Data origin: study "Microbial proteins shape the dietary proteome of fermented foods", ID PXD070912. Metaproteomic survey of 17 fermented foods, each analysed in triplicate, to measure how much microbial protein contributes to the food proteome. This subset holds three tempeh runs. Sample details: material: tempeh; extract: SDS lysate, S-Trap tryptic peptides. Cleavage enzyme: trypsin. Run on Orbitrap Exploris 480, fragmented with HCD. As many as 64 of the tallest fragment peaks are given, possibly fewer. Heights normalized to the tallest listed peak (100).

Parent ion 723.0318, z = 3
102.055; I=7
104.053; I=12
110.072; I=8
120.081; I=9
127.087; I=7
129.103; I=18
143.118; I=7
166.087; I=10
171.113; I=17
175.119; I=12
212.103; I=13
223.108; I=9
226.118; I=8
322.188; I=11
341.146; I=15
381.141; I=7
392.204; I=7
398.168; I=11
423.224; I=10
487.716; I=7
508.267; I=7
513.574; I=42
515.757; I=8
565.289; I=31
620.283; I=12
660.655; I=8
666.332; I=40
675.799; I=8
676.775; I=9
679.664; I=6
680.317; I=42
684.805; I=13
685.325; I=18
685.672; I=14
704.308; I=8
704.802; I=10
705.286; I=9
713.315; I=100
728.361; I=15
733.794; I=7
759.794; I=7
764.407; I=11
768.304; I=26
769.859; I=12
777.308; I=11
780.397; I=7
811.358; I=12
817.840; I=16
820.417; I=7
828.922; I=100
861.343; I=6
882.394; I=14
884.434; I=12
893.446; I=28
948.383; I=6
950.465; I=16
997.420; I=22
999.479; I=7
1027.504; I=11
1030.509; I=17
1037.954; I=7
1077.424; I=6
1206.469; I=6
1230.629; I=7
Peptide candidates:
- IGPNEPSELSIHENAYGLAR (99%)
Modifications: none
Elemental formula: C94H147N27O32
Monoisotopic mass: 2166.0705 Da
Matched intensity: 35%
Backbone bonds with an ion: 10 of 19
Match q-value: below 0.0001
Stretches of unproven order: N4-E5, S7-L9, S10-I11, N14-A19
Labelled peaks:
175.12 y1+
764.41 y7+
893.45 y8+
1030.51 y9+
515.76 y9++
1230.63 y11+
780.40 y14++
828.92 y15++
950.47 y17++
666.33 y18+++
1027.50 y19++
171.11 b2+
728.36 y13-NH3++
884.43 y16-H2O++
143.12 a2+
341.15 int(PNE)
398.17 int(GPNE)
102.06 imm E
110.07 imm H